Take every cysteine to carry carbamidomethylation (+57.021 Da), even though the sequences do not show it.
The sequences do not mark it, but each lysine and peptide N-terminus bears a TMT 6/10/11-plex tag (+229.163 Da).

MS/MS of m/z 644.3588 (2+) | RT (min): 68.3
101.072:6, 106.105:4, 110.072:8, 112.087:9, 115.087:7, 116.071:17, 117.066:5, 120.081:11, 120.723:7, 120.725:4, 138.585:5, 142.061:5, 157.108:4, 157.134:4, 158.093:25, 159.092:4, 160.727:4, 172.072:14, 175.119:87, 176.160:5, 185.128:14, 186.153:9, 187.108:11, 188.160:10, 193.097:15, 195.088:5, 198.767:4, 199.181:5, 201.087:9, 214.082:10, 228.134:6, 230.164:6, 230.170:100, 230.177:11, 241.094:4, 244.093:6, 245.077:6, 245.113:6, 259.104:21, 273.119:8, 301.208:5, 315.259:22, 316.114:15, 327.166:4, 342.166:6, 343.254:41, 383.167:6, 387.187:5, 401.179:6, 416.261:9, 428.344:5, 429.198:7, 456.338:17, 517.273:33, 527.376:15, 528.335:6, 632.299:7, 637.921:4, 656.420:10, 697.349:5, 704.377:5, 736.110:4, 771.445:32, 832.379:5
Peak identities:
230.170 whole tag
175.119 y1
343.254 b1
517.273 y4
771.445 b5
158.093 y1-NH3
315.259 a1
456.338 b2
527.376 b3
316.114 int AED
185.128 int IA
656.420 b4
201.087 int AE
112.087 imm. R-NH3
273.119 y2-NH3
632.299 y5
429.198 int IAED
228.134 int VQ
245.077 int ED
244.093 int QD
101.072 imm. Q
401.179 y3-NH3
832.379 y7
428.344 a2
157.134 int IA-CO
157.108 y1-H2O
Proposed sequence: LIAEDVQDR (confidence 0.99)
Modifications: only the fixed ones; Theoretical neutral mass: 1286.7033 Da; Precursor error: -0.2 ppm; Share of listed intensity explained: 64%; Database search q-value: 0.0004; Protein's organism: Drosophila melanogaster

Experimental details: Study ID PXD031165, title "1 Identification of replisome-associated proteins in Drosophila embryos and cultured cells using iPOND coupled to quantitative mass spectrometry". Sample source (organism): Drosophila melanogaster. Recorded for this sample: material: whole embryos; time: 3-5 h after egg laying (post-MZT); extract: iPOND streptavidin pull-down of EdU-labelled nascent chromatin; multiplexed conditions: EdU pulse and thymidine chase replicates. The protease here was trypsin. Peptide fragmentation: HCD.